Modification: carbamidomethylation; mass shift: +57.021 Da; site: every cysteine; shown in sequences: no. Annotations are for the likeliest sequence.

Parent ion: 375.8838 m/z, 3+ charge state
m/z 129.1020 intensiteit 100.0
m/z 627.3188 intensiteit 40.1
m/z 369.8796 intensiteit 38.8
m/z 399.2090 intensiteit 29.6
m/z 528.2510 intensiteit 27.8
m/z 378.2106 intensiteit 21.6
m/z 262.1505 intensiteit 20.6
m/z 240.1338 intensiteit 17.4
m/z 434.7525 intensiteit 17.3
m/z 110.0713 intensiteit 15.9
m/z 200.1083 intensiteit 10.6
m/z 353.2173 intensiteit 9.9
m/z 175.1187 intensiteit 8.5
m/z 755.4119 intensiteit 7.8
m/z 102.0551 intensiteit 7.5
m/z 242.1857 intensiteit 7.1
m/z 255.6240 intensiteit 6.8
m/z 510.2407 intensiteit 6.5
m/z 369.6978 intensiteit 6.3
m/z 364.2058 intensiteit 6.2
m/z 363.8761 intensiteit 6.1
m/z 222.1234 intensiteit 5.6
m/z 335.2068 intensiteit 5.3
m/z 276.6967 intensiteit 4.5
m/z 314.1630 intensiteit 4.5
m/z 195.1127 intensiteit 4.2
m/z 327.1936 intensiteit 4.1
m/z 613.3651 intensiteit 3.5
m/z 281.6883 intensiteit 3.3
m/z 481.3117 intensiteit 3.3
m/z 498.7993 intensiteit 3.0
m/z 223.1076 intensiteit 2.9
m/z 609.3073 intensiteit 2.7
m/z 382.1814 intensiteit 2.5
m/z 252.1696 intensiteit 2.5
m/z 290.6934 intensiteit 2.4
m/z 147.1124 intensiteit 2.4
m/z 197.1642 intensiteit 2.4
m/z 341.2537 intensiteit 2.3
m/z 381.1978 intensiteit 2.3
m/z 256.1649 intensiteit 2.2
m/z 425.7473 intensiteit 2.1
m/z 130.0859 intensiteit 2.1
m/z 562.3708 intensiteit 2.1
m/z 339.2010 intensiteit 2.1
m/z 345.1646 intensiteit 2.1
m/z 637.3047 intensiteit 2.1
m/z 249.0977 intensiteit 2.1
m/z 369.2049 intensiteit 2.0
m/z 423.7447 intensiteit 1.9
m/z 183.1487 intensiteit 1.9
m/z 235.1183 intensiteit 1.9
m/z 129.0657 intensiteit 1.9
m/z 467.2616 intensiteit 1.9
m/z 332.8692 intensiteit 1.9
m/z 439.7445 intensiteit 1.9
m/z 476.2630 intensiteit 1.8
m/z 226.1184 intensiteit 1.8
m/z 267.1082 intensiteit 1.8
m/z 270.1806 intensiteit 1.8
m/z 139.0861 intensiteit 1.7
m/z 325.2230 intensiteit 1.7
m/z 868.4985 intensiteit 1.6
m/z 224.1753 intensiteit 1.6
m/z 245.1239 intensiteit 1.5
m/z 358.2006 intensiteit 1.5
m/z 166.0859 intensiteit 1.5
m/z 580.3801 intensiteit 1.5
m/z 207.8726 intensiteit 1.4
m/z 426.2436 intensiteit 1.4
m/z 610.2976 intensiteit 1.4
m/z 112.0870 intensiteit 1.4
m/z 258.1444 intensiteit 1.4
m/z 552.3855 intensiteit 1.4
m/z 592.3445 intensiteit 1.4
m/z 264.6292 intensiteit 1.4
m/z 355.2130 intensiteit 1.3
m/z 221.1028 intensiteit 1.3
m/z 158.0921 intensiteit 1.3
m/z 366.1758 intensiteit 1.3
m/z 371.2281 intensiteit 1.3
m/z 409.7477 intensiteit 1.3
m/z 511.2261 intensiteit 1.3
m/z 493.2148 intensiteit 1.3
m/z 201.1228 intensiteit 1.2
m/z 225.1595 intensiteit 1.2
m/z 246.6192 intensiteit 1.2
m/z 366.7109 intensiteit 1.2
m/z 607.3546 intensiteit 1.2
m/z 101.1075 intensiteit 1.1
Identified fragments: y1 +R 175.1187, y2 +S 262.1505, y3 +H 399.2090, y3(2+) 200.1083, y4 +E 528.2510, y4(2+) 264.6292, y5 +V 627.3188, y5(2+) 314.1630, y6 +K 755.4119, y6(2+) 378.2106, y7 +L 868.4985, y7(2+) 434.7525, y8(2+) +K 498.7993, y8(3+) 332.8692, b2 +EK 258.1444, b3 +L 371.2281, b8(2+) 476.2630, y1-NH3 158.0921, y2-NH3 245.1239, y3-H2O 381.1978, y3-NH3 382.1814, y4-H2O 510.2407, y4-NH3 511.2261, y4-H2O(2+) 255.6240, y5-H2O 609.3073, y5-NH3 610.2976, y6-H2O(2+) 369.2049, y6-NH3(2+) 369.6978, y7-H2O(2+) 425.7473, y7-NH3(2+) 426.2436, b2-H2O 240.1338, b3-H2O 353.2173, b4-H2O 481.3117, b5-H2O 580.3801, b5-H2O(2+) 290.6934, b6-H2O(2+) 355.2130, b7-H2O(2+) 423.7447, b8-H2O(2+) 467.2616, a1 102.0551, precursor-H2O(3+) 369.8796, int. KL 242.1857, int. EH-H2O 249.0977, int. EH 267.1082, int. LKV 341.2537, int. VEH 366.1758, imm. K 101.1075, imm. H 110.0713, imm. R-NH3 112.0870
Leading candidate: EKLKVEHSR (0.99)
Mass error: -0.6 ppm
Intensity explained: 64%
Bond coverage: 8 of 8
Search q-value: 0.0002
Protein: Ryanodine receptor 2 (RYR2, Q92736)
Taxon: Homo sapiens
Residues whose order the peaks leave open: none

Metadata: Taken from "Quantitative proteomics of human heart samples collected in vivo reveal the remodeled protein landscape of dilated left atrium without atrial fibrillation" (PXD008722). The sample originates from Homo sapiens. Sample details: material: right atrium biopsy; clinical group: mitral valve regurgitation; fraction: 11. Enzyme used for proteolysis: trypsin. For these measurements the instrument was Q Exactive and fragmentation was done by HCD.